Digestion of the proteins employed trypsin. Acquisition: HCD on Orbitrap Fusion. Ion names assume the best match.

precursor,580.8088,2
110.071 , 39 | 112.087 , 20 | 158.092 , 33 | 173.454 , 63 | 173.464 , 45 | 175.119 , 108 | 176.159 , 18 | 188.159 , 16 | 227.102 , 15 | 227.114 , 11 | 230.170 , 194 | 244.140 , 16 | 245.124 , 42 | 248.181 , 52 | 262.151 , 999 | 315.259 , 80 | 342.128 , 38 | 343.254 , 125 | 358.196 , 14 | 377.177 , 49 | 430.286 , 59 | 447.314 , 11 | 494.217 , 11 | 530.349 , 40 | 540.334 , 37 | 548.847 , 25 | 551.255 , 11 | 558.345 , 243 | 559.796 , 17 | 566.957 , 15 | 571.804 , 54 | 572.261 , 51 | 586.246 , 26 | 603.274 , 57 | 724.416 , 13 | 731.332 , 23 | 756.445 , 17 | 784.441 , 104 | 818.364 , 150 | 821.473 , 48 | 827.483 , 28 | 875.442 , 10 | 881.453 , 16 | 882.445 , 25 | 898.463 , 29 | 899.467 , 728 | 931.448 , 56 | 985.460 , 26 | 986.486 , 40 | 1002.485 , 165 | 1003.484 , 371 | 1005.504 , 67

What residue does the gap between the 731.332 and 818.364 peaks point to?
The residue matching the gap of 87.032 is serine (S), residue mass 87.032.

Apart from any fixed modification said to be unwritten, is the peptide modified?
Yes, it is modified: a TMT 6/10/11-plex tag on the N-terminus.

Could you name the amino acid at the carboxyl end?
Arginine, written R.

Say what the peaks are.
ion	m/z
Imm-R-NH3	112.087
y1-NH3	158.092
y1	175.119
internal PE	227.102
tag ion	230.170
y2-H2O	244.140
y2-NH3	245.124
y2	262.151
a1	315.259
internal PED	342.128
b1	343.254
y3	377.177
b2	430.286
a3	530.349
b3-H2O	540.334
b3	558.345
p-H2O++	571.804
y5-NH3	586.246
y5	603.274
y6	731.332
a5	756.445
b5	784.441
y7	818.364
b6-H2O	881.453
b6-NH3	882.445
b6	899.467

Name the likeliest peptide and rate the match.
(+229.16)-ISQPEDSR (99%)

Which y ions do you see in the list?
y1, y2, y3, y5, y6 and y7.

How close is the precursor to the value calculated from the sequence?
By calculation the m/z is 580.8091, which means an error of -0.5 ppm.

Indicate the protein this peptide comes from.
SUZ RNA-binding domain-containing (SZRD1, Q7Z422), residues 123 to 130.

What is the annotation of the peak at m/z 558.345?
m/z 558.345 corresponds to b3, i.e. the first 3 residues (ISQ), charge 1+.